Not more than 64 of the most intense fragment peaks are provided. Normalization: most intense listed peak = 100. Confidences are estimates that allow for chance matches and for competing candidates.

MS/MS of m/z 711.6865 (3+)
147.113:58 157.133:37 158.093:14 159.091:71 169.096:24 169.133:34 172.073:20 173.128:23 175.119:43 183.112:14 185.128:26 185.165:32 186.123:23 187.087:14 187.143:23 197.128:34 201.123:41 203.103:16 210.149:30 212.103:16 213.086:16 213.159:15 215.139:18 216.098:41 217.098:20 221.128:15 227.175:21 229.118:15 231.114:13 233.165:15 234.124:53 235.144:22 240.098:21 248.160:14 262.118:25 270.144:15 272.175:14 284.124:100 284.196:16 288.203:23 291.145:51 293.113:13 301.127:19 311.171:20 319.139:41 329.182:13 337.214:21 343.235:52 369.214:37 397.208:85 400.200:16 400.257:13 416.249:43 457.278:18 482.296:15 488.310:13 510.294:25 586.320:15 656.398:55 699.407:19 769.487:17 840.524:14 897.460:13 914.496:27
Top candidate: [Carbamidomethyl]-NFLSGSDDNVISQIENPVK (confidence 35%)
Labelled peaks:
m/z 147.113: y1
m/z 172.073: b1
m/z 291.145: a2
m/z 301.127: b2-H2O
m/z 319.139: b2
m/z 343.235: y3
m/z 457.278: y4
m/z 586.320: y5
m/z 699.407: y6
m/z 897.460: y8-NH3
m/z 914.496: y8

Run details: Protein cleavage by trypsin. The experiment used HCD for fragmentation.